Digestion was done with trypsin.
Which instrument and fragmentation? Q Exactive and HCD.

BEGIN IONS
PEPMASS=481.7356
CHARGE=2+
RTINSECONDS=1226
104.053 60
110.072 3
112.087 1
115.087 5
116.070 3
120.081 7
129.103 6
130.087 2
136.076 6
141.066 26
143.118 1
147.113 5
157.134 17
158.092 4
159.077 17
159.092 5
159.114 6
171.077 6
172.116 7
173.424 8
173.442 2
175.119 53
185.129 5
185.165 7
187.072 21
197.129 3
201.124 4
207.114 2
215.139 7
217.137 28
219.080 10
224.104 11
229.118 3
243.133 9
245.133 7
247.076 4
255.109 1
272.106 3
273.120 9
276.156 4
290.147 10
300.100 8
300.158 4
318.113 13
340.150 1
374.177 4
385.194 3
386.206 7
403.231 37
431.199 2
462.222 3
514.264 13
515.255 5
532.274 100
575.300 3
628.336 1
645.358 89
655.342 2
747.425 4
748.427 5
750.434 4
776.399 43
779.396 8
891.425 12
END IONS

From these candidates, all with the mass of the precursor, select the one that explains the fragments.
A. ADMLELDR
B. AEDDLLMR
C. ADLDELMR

ADMLELDR, choice A. Matched b and y ions: 10 for A, 2 for B and 5 for C.

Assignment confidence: very high
Marked peaks: 104.053: Imm-M | 112.087: Imm-R-NH3 | 158.092: y1-NH3 | 159.077: a2 | 175.119: y1 | 187.072: b2 | 201.124: int. LD-CO | 215.139: int. LE-CO | 217.137: int. ML-CO | 219.080: int. DM-CO | 229.118: int. LD | 243.133: int. LE | 245.133: int. ML | 247.076: int. DM | 273.120: y2-NH3 | 290.147: y2 | 300.100: b3-H2O | 318.113: b3 | 374.177: int. MLE | 386.206: y3-NH3 | 403.231: y3 | 431.199: b4 | 514.264: y4-H2O | 532.274: y4 | 628.336: y5-NH3 | 645.358: y5 | 776.399: y6 | 891.425: y7